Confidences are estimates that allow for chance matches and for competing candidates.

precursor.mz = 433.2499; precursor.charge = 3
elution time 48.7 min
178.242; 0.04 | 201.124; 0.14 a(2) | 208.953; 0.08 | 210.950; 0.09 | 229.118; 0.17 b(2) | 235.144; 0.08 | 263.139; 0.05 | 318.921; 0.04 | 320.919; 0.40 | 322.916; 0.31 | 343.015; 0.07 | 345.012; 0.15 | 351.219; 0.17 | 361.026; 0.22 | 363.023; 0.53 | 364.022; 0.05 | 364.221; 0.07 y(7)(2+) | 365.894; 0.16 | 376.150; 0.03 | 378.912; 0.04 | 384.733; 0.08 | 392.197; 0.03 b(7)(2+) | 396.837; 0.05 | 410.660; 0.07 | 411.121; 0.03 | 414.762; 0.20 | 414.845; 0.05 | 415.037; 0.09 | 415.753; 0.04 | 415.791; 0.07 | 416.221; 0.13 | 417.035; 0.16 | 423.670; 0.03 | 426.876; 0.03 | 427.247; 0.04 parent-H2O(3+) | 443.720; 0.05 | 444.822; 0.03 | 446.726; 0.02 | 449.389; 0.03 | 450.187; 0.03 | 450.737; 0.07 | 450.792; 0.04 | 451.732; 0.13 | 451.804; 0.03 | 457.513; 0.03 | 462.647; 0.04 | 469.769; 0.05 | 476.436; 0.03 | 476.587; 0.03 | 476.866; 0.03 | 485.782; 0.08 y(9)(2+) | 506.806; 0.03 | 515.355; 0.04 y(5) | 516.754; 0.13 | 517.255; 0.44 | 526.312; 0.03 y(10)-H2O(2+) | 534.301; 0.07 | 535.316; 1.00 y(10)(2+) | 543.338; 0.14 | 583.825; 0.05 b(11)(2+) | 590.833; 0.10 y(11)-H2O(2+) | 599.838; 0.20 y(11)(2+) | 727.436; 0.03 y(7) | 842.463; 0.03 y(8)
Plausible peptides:
1. VEVKDPDGKVVL	99%
Molecular formula: C58H100N14O19
Monoisotopic mass: 1296.7289 Da
Precursor error: -0.8 ppm
Bond coverage: 7 of 11
Taxon: Homo sapiens
Residues whose order the peaks leave open: P6-D7, G8-V11

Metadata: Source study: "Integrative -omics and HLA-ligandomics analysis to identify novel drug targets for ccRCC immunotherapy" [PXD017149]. This one is from Homo sapiens. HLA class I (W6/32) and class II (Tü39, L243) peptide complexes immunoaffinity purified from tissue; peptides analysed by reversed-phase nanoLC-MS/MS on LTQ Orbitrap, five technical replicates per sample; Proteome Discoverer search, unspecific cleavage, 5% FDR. Sample conditions: material: kidney tumor tissue; clinical group: clear cell renal cell carcinoma. The experiment did not involve protease digestion of the sample. Note that the data were acquired on LTQ Orbitrap with CID fragmentation.